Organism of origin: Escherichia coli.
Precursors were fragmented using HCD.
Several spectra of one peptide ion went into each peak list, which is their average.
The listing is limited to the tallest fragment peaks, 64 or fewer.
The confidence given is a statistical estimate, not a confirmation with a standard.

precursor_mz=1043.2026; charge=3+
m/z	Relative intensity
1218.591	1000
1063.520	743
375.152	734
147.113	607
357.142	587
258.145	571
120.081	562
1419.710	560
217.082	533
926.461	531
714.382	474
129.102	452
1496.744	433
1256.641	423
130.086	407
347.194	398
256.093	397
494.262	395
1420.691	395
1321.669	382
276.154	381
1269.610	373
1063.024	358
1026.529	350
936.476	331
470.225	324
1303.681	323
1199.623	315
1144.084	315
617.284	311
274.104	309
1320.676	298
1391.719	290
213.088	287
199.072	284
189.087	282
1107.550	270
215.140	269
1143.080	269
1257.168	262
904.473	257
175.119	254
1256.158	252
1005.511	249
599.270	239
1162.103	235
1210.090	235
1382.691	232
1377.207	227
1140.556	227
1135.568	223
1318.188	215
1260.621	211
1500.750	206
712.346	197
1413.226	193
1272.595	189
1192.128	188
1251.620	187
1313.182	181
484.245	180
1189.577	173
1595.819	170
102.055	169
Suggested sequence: DTGTIEIIAPLSGEIVNIE(co2)DVPDVVFAEK 50% / DTGTIEIIAPLSGE(co2)IVNIEDVPDVVFAEK 40%
The fragments leave the site open.
From protein: PTS system glucose-specific EIIA component (crr, P69783)
Species: Escherichia coli
Assigned peaks (first sequence): 375.152 b4, 147.113 y1, 357.142 b4-H2O, 258.145 y2-H2O, 120.081 immonium F, 217.082 b2, 129.102 y1-H2O, 1256.641 y23 2+ isotope, 130.086 y1-NH3, 347.194 y3, 256.093 b3-H2O, 494.262 y4, 276.154 y2, 470.225 b5-H2O, 1199.623 y22 2+, 617.284 b6, 274.104 b3, 1320.676 y24 2+, 213.088 int(PD), 199.072 b2-H2O, 189.087 a2, 1107.550 y20 2+, 215.140 int(TI), 1143.080 y21 2+, 904.473 y8, 1256.158 y23 2+, 599.270 b6-H2O, 1377.207 y25 2+, 1500.750 y13-H2O, 712.346 b7-H2O, 484.245 int(PLSGE), 102.055 immonium E